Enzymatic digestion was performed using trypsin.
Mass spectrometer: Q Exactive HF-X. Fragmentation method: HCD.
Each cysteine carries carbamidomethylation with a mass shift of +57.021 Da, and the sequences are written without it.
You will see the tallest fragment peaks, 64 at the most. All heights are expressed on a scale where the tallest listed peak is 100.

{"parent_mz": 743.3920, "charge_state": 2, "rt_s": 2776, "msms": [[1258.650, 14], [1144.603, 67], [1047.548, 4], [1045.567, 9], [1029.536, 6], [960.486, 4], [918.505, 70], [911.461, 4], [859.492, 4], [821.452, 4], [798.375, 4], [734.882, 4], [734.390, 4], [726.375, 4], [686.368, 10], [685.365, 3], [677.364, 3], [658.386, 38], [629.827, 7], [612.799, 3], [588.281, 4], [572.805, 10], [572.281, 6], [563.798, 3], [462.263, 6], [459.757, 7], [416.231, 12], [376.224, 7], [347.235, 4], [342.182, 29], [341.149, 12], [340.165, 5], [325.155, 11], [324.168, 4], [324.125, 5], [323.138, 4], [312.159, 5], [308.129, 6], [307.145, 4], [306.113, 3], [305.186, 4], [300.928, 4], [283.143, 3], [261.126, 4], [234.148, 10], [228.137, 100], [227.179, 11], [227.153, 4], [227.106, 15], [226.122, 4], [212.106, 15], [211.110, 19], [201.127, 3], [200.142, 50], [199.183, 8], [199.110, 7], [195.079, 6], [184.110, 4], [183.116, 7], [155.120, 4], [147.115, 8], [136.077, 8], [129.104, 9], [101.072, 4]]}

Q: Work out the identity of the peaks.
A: y1 +K (147.115); y2 +S (234.148); y3 +L (347.235); y4 +D (462.263); y6 +PV (658.386); y7 +Y (821.452); y8 +P (918.505); y8^2+ (459.757); y9 +E (1047.548); y10 +P (1144.603); y10^2+ (572.805); y11 +N (1258.650); y11^2+ (629.827); y12^2+ +L (686.368); b2 +NL (228.137); b3 +N (342.182); y1-H2O (129.104); y9-H2O (1029.536); y10-H2O^2+ (563.798); y12-H2O^2+ (677.364); b2-NH3 (211.110); b3-H2O (324.168); b3-NH3 (325.155); a2 (200.142); parent-H2O^2+ (734.390); parent-NH3^2+ (734.882); internal-LS-H2O (183.116); internal-NP-CO (184.110); internal-PE-CO (199.110); internal-LS (201.127); internal-NP (212.106); internal-PE (227.106); internal-PY (261.126); internal-PVD (312.159); internal-NPE-H2O (323.138); internal-NPE (341.149); internal-PYPVD (572.281); internal-PYPVDL (685.365); imm. Y (136.077)

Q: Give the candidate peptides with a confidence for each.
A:
1. NLNPEPYPVDLSK 0.99

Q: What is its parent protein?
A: Nicotinate phosphoribosyltransferase (CKN69_00225, A0A2R7ZXR6, Carnobacterium divergens), residues 454 to 466; the same sequence is also encoded elsewhere (other genes: 2).

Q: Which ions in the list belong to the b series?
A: b2 and b3.

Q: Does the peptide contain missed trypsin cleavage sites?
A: Missed cleavages: none.